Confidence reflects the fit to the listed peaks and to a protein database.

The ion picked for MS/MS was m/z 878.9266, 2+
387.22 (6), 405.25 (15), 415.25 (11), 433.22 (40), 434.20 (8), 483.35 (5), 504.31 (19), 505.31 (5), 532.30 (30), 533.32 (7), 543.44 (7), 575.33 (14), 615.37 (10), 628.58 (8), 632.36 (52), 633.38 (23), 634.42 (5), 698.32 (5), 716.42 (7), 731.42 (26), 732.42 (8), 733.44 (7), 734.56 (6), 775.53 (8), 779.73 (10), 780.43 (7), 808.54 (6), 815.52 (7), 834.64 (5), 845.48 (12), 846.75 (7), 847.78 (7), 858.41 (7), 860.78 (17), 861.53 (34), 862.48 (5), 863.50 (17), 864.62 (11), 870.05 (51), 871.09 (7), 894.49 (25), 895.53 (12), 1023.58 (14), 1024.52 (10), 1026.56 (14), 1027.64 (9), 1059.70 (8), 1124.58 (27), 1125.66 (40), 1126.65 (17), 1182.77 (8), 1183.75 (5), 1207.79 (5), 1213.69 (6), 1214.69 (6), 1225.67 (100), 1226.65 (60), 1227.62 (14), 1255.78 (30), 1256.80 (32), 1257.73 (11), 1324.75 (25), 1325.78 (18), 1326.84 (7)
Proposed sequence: (fo)-LGPHVTTEYVGPSSER (fairly confident)
Mods: formylation on the N-terminus | Formula: C76H117N21O27 | Precursor error: -2.3 ppm | Explained intensity: 72% | Protein: Thrombospondin-2 (THBS2, P35442) | Neutral mass: 1755.839 Da | Residues the ladder does not order: G2-H4, P12-R16
Annotation:
405.25: a4
415.25: b4-H2O
433.22: b4
434.20: b4 M+1
504.31: a5
532.30: b5
533.32: b5 M+1
575.33: y5
615.37: b6-H2O or y6-NH3
632.36: y6
633.38: b6
634.42: b6 M+1
716.42: b7-H2O
731.42: y7
732.42: y7 M+1
808.54: y15^2+
845.48: b8-H2O
863.50: b8
864.62: b8 M+1
870.05: parent-H2O^2+
894.49: y8
895.53: y8 M+1
1023.58: y9
1024.52: y9 M+1
1026.56: b9
1027.64: b9 M+1
1124.58: y10
1125.66: b10
1126.65: b10 M+1
1182.77: b11
1183.75: b11 M+1
1225.67: y11
1226.65: y11 M+1
1324.75: y12
1325.78: y12 M+1

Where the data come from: Derived from Homo sapiens. The sample: material: carotid atherosclerotic plaque tissue; clinical group: carotid atherosclerosis; method: SDS-PAGE in-gel tryptic digest, label-free LC-MS/MS; fraction: gel band 2. Digestion: trypsin. The method of fragmentation was CID. Fragment tolerance: 0.5 m/z.